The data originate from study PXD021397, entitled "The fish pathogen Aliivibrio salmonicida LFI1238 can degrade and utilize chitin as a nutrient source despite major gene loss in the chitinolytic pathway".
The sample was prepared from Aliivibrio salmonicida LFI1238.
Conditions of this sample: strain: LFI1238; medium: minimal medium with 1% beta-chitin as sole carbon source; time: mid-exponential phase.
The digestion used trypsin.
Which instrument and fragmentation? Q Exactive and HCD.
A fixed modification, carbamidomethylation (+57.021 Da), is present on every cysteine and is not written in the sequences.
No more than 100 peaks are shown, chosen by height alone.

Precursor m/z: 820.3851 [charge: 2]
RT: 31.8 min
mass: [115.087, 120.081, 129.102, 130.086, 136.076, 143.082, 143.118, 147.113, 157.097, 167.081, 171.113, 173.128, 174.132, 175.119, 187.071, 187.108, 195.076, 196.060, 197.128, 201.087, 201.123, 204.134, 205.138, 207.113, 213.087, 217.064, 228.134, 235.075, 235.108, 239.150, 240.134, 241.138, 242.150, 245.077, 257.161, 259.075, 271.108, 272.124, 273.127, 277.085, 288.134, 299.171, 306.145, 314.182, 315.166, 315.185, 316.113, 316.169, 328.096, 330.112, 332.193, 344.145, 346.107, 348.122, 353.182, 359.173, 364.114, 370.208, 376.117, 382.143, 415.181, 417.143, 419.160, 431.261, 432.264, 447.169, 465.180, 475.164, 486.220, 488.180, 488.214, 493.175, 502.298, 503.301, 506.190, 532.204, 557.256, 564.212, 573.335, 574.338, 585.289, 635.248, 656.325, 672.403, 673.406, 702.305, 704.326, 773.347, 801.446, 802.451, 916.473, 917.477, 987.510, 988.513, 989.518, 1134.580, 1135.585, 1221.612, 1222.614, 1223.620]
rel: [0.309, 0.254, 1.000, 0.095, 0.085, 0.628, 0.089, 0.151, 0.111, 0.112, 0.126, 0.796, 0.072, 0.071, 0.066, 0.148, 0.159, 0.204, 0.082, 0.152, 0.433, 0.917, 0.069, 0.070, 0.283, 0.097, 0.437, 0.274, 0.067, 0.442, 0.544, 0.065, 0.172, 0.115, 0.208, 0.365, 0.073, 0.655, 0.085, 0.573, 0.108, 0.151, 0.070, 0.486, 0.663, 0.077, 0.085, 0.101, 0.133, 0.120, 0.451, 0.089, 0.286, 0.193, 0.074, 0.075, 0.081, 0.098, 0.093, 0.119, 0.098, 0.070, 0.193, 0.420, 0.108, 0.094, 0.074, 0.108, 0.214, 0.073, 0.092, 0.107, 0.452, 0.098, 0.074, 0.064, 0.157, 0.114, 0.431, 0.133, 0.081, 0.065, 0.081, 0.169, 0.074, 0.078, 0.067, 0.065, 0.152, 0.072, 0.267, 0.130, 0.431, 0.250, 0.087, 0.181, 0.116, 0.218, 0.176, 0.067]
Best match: AAEM(+15.99)SFADEVAAVQKG (firm)
PTMs: oxidation on M4
Formula: C69H110N18O26S
Error: -0.2 ppm
Explained intensity: 52%
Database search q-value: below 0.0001
Order not shown by the fragments: K15-G16
Peak labels: 115.087 (a2), 120.081 (imm F), 143.082 (b2), 187.108 (y2-NH3), 204.134 (y2), 205.138 (y2 isotope), 242.150 (int(VAA)), 272.124 (b3), 273.127 (b3 isotope), 288.134 (int(SFA-H2O)), 299.171 (int(AVQ)), 306.145 (int(SFA)), 314.182 (y3-H2O), 315.166 (y3-NH3), 315.185 (y3-H2O isotope), 316.113 (int(ADE)), 316.169 (y3-NH3 isotope), 330.112 (int(AEM(+15.99)-H2O)), 332.193 (y3), 344.145 (int(DEV)), 348.122 (int(AEM(+15.99))), 370.208 (int(AAVQ)), 382.143 (int(M(+15.99)SF)), 415.181 (int(ADEV)), 419.160 (b4), 431.261 (y4), 432.264 (y4 isotope), 488.180 (b5-H2O), 502.298 (y5), 503.301 (y5 isotope), 506.190 (b5), 573.335 (y6), 574.338 (y6 isotope), 635.248 (b6-H2O), 672.403 (y7), 673.406 (y7 isotope), 801.446 (y8), 802.451 (y8 isotope), 916.473 (y9), 917.477 (y9 isotope), 987.510 (y10), 988.513 (y10 isotope), 989.518 (y10 2nd isotope), 1134.580 (y11), 1135.585 (y11 isotope), 1221.612 (y12), 1222.614 (y12 isotope), 1223.620 (y12 2nd isotope)